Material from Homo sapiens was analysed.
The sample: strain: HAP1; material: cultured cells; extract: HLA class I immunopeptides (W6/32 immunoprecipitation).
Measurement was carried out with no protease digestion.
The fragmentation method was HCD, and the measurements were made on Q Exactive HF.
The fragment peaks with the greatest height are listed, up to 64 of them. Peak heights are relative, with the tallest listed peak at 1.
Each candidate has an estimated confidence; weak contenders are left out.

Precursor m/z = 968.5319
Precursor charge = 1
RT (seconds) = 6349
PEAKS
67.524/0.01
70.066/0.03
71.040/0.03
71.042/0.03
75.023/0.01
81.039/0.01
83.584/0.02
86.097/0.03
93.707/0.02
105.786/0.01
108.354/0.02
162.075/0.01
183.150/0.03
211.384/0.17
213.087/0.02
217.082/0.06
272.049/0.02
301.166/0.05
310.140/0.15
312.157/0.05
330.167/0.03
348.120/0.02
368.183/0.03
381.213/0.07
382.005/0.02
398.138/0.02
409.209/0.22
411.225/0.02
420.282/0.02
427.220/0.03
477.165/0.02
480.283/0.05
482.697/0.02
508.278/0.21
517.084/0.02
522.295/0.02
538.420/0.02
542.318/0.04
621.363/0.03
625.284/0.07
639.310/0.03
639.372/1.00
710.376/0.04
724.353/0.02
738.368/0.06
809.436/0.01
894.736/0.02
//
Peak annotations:
y6: 639.372
b4-18: 409.209
int. PPDVV: 508.278
int. PPD: 310.140
b7: 738.368
b2: 217.082
int. PDV: 312.157
a7: 710.376
y5: 542.318
imm(P): 70.066
b4: 427.220
y6-18: 621.363
imm(L/I): 86.097
b3: 330.167
int. PDVV: 411.225
int. PD: 213.087
Candidates:
1. SEIPPDVVL (highly likely)
Formula: C44H73N9O15; Calculated mass: 967.5226 Da; Share of listed intensity explained: 69%; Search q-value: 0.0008; Protein's organism: Homo sapiens